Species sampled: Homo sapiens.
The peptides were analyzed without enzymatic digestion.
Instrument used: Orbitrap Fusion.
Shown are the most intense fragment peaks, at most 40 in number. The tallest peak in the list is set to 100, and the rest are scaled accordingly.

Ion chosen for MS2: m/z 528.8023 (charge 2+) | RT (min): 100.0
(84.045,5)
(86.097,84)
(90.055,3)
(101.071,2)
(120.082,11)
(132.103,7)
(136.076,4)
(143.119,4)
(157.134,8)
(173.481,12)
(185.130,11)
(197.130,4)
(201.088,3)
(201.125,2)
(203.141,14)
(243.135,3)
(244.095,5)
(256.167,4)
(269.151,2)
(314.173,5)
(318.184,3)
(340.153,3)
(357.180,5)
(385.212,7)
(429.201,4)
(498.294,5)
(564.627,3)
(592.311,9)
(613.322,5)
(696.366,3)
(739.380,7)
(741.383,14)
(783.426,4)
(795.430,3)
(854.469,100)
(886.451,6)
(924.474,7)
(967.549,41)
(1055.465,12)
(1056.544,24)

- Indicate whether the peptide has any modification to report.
  No, none.

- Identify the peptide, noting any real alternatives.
  1. ALAELDQLLA | 0.99

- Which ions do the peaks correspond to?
  84.045 immonium E-H2O; 86.097 immonium L/I; 90.055 y1; 101.071 immonium Q; 157.134 a2; 185.130 b2; 201.088 internal AE; 203.141 y2; 243.135 internal EL; 244.095 internal DQ; 256.167 b3; 314.173 internal LAE; 357.180 internal LDQ; 385.212 b4; 429.201 internal AELD; 498.294 b5; 613.322 b6; 741.383 b7; 783.426 y7-H2O; 854.469 b8; 967.549 b9

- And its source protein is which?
  Putative ribosome-binding factor A, mitochondrial (RBFA, Q8N0V3), residues 189 to 198.